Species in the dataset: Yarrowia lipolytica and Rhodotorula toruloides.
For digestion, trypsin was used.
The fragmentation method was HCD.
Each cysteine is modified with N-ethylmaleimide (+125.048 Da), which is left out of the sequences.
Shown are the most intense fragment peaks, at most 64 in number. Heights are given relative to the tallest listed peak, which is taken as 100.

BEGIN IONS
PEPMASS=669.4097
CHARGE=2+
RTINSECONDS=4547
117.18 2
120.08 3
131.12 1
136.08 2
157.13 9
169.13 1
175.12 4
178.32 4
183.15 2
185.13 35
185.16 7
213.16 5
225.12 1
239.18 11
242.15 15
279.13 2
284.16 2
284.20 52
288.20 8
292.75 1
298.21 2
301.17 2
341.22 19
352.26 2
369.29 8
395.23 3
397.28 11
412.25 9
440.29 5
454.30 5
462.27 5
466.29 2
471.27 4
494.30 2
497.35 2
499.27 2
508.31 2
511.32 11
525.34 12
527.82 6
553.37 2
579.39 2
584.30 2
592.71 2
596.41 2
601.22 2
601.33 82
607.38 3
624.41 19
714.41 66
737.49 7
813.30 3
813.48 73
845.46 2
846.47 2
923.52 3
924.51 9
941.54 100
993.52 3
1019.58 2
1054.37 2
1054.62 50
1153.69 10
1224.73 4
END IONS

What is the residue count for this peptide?
12 amino acid residues.

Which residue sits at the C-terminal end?
Arginine (R).

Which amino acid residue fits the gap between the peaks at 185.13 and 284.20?
The separation is 99.07, consistent with valine (V) at residue mass 99.07.

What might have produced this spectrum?
IAVIQVIPSEIR [high]

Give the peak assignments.
a2 (157.13); y1 (175.12); b2 (185.13); internal VI-CO (185.16); internal VI (213.16); internal IQ (242.15); b3 (284.20); y2 (288.20); internal VIQ (341.22); a4 (369.29); b4 (397.28); internal AVIQ (412.25); internal VIQV (440.29); internal IQVI (454.30); y8-H2O^2 (462.27); y8^2 (471.27); a5 (497.35); b5-NH3 (508.31); b5 (525.34); y9^2 (527.82); y5-NH3 (584.30); y5 (601.33); b6-NH3 (607.38); b6 (624.41); y6 (714.41); b7 (737.49); y7 (813.48); y8-H2O (923.52); y8-NH3 (924.51); y8 (941.54); y9 (1054.62); y10 (1153.69); y11 (1224.73)